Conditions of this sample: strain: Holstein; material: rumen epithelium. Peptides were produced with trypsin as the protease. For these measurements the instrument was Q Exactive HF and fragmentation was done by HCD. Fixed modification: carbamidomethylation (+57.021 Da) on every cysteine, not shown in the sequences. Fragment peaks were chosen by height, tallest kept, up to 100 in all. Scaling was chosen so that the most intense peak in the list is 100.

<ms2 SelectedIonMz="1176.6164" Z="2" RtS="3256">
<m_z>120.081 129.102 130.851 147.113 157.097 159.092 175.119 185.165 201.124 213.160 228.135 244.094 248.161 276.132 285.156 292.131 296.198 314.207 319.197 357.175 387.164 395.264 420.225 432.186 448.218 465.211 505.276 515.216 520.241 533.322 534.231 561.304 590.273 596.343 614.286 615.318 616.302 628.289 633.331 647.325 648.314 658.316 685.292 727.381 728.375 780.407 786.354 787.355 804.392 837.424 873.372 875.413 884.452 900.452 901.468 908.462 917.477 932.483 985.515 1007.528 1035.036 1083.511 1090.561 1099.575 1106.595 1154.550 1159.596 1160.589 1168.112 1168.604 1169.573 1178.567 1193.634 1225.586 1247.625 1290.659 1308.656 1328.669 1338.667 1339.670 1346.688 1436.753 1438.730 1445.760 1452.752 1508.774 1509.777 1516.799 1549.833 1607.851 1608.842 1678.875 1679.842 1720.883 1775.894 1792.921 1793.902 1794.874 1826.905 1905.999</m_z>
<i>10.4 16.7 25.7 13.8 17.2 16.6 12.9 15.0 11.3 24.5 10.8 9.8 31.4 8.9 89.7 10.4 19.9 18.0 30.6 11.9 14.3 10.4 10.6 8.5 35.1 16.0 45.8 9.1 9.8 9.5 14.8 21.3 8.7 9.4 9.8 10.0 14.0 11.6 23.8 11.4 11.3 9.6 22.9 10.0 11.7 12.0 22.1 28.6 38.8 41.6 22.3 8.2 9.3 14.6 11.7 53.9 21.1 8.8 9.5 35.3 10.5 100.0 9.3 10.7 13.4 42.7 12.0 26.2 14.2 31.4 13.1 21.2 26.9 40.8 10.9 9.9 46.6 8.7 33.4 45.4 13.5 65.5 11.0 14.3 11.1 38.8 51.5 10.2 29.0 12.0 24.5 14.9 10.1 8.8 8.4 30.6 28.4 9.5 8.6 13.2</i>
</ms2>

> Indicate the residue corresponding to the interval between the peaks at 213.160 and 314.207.
That is a gap of 101.047, so it matches threonine (T) (residue mass 101.048).

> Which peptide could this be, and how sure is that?
IVTVNSMVGIIAAPLSTGYCASK [near certain, 99%]

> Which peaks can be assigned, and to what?
129.102 (y1-H2O), 147.113 (y1), 185.165 (a2), 213.160 (b2), 296.198 (b3-H2O), 314.207 (b3), 395.264 (b4-H2O), 465.211 (y4), 596.343 (b6-H2O), 685.292 (y6), 727.381 (b7-H2O), 786.354 (y7), 873.372 (y8), 884.452 (b9-NH3), 901.468 (b9), 1083.511 (y10), 1154.550 (y11), 1168.112 (p-NH3²⁺), 1168.604 (p-NH3²⁺ M+1), 1225.586 (y12), 1338.667 (y13), 1339.670 (y13 M+1), 1508.774 (y15), 1509.777 (y15 M+1), 1607.851 (y16), 1720.883 (y17-H2O)

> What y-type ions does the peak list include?
y1, y4, y6, y7, y8, y10, y11, y12, y13, y15 and y16.

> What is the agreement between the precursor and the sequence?
By calculation the m/z is 1176.6187, which means an error of -2.0 ppm.

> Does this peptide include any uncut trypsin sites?
Zero missed sites.